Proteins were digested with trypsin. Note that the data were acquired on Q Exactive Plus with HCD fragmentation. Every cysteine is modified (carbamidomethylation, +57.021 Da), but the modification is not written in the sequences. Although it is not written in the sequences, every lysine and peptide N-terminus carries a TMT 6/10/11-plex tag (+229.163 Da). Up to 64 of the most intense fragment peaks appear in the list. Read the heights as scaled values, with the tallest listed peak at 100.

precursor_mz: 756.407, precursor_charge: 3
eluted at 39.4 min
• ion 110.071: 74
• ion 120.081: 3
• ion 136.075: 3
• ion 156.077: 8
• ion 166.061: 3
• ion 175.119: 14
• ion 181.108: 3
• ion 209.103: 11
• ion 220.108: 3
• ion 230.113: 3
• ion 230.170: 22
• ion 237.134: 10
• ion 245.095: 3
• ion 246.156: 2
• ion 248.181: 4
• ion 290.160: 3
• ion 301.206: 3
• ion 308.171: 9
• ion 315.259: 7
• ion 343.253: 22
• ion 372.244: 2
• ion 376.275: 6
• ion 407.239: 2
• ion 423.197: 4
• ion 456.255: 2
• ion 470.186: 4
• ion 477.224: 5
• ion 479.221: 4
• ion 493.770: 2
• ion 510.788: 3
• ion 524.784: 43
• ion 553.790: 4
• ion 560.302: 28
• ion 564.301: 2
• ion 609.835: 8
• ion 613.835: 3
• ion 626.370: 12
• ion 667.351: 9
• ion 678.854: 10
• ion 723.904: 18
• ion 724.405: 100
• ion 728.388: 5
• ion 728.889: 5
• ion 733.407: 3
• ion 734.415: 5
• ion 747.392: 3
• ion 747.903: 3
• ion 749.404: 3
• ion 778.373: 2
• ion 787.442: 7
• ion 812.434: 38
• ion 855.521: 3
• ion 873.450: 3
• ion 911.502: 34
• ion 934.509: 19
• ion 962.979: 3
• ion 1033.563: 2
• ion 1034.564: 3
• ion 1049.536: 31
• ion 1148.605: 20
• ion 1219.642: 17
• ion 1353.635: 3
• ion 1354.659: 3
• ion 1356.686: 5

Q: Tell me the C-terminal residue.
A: That is arginine (R).

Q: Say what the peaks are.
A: [(110.071, "imm(H)"), (120.081, "imm(F)"), (175.119, "y1+"), (181.108, "HA-CO internal"), (209.103, "HA internal"), (230.170, "whole tag"), (237.134, "VH internal"), (246.156, "y2+"), (308.171, "VHA internal"), (315.259, "a1+"), (343.253, "b1+"), (407.239, "VHAV internal"), (423.197, "ADVH internal"), (456.255, "y4-NH3+"), (470.186, "PADAD internal"), (524.784, "b8++"), (560.302, "b9++"), (609.835, "b10++"), (626.370, "b4+"), (667.351, "b11++"), (678.854, "y12++"), (728.388, "y13++"), (728.889, "y13++ isotope"), (787.442, "y7+"), (812.434, "b6+"), (911.502, "b7+"), (934.509, "y8+"), (962.979, "y18++"), (1049.536, "y9+"), (1148.605, "y10+"), (1219.642, "y11+")]

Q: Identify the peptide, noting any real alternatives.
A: LPADADVHAVN(deam)FSQVQVAR, probability 0.99

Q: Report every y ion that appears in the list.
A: y1, y2, y7, y8, y9, y10, y11, y12, y13 and y18.

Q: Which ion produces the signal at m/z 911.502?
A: What appears at m/z 911.502 is b7+, namely the first 7 residues (LPADADV), charge 1+.